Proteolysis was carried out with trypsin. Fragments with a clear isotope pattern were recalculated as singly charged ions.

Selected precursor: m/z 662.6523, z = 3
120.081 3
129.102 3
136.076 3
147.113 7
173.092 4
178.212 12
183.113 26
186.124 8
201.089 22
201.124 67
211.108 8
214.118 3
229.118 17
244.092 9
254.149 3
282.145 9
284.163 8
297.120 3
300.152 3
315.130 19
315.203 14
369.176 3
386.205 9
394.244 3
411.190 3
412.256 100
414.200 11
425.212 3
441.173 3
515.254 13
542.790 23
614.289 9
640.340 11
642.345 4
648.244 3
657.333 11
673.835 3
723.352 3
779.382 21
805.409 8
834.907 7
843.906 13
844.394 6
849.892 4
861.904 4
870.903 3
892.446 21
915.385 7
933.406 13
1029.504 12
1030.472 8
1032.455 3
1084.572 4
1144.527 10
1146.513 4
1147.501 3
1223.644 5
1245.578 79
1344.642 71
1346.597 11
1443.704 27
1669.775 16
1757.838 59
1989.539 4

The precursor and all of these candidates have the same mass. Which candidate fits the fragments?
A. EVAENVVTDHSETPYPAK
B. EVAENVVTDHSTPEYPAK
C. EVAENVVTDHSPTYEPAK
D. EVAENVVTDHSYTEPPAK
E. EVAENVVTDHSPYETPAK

Answer: D

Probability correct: 99%
Ion assignments: 129.102: y1-H2O | 136.076: imm. Y | 147.113: y1 | 173.092: int. AE-CO | 186.124: int. NV-CO | 201.089: int. AE | 201.124: a2 | 211.108: b2-H2O | 214.118: int. NV | 229.118: b2 | 244.092: int. EN | 282.145: b3-H2O | 297.120: int. AEN-H2O | 300.152: b3 | 315.130: int. AEN | 315.203: y3 | 394.244: y4-H2O | 411.190: b4-H2O | 412.256: y4 | 414.200: int. VAEN | 441.173: int. TDHS | 515.254: y9++ | 614.289: y11-H2O++ | 642.345: y6 | 779.382: y14++ | 805.409: y7 | 843.906: y15++ | 870.903: y16-NH3++ | 892.446: y8 | 1029.504: y9 | 1144.527: y10 | 1245.578: y11 | 1344.642: y12 | 1443.704: y13 | 1669.775: y15-NH3 | 1757.838: y16